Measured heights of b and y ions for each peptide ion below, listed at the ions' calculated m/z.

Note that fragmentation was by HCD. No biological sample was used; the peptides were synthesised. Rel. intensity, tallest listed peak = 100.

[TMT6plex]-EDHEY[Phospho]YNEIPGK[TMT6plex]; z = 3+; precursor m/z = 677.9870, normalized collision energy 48
265.679 9 y3^2
306.153 86 b3^2
359.213 14 b1
370.674 100 b4^2
376.276 39 y1
433.297 50 y2
474.240 99 b2
492.189 64 b5^2
530.350 91 y3
573.721 3 b6^2
611.299 44 b3
630.742 3 b7^2
643.434 3 y4
740.341 16 b4
983.371 2 b5

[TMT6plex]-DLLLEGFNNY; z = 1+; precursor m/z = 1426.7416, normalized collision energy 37
345.197 65 b1
458.281 83 b2
571.365 100 b3
684.449 38 b4
813.492 26 b5
870.513 19 b6
1017.582 3 b7
1131.625 3 b8
1245.668 1 b9

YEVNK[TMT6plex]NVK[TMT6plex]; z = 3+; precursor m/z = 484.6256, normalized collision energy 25
293.113 69 b2
376.276 100 y1
392.182 9 b3
432.245 19 b5^2
473.826 23 y4^2
475.344 26 y2
489.266 9 b6^2
530.848 81 y5^2
538.801 8 b7^2
580.382 100 y6^2
589.387 45 y3
644.903 21 y7^2

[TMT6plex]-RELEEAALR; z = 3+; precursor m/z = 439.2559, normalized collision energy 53
175.119 100 y1
193.639 29 b1^2
258.161 16 b2^2
288.203 12 y2
314.703 6 b3^2
359.240 15 y3
379.224 32 b4^2
386.271 7 b1
430.277 18 y4
443.745 24 b5^2
479.264 3 b6^2
515.314 3 b2
559.320 8 y5
628.398 2 b3
688.362 3 y6
757.441 6 b4
801.446 2 y7
886.483 5 b5

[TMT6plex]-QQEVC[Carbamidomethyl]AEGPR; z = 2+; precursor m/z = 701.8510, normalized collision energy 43
175.119 28 y1
272.172 12 y2
329.193 100 y3
358.229 42 b1
458.236 4 y4
486.287 22 b2
529.273 8 y5
615.330 42 b3
689.304 7 y6
714.398 21 b4
788.372 10 y7
874.429 13 b5
917.415 6 y8
945.466 7 b6
1045.473 7 y9
1074.509 6 b7
1131.530 2 b8

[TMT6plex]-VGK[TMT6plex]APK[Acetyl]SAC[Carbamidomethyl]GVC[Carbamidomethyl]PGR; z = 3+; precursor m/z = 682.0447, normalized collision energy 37
175.119 51 y1
232.140 4 y2
329.193 57 y3
329.239 55 b1
372.263 53 b3^2
386.260 14 b2
407.781 96 b4^2
456.308 4 b5^2
489.224 32 y4
541.360 78 b6^2
584.876 57 b7^2
588.292 5 y5
615.790 16 y11^2
620.395 38 b8^2
645.314 29 y6
700.410 40 b9^2
728.921 77 b10^2
743.518 17 b3
778.455 47 b11^2
805.344 34 y7
814.555 17 b4
829.937 6 y13^2
858.448 100 y14^2
876.381 26 y8
935.508 18 b14^2
963.414 60 y9
1081.713 4 b6
1133.519 11 y10
1230.572 71 y11
1301.609 22 y12

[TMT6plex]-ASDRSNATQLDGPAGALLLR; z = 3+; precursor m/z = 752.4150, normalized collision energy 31
175.119 15 y1
301.207 2 b1
330.187 2 b4^2
405.763 2 y8^2
503.266 8 b3
516.767 5 b8^2
580.797 12 b9^2
637.339 12 b10^2
642.430 5 y6
694.852 100 b11^2
723.363 12 b12^2
807.408 2 b14^2
810.520 10 y8
835.918 8 b15^2
867.541 67 y9
871.437 15 b16^2
876.989 10 y17^2
927.979 12 b17^2
978.019 5 y19^2
982.568 15 y10
984.521 12 b18^2
1041.063 8 b19^2
1095.652 8 y11
1160.586 2 b9
1223.711 5 y12

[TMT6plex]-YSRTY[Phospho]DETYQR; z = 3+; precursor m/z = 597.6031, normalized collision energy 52
175.119 100 y1
303.178 17 y2
318.687 12 b3^2
369.211 3 b4^2
393.234 36 b1
466.241 19 y3
480.266 23 b2
490.726 11 b5^2
548.239 44 b6^2
567.289 19 y4
612.760 6 b7^2
696.331 20 y5
811.358 7 y6

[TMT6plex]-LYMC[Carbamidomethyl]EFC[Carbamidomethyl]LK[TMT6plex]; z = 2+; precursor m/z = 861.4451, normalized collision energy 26
343.254 100 b1
376.276 63 y1
489.360 24 y2
506.318 56 b2
543.270 2 y6^2
637.358 42 b3
649.390 30 y3
690.322 3 y8^2
796.459 44 y4
797.389 13 b4
925.501 21 y5
926.431 37 b5
1073.500 18 b6
1085.532 42 y6
1216.573 37 y7
1233.530 18 b7
1346.615 20 b8
1379.636 61 y8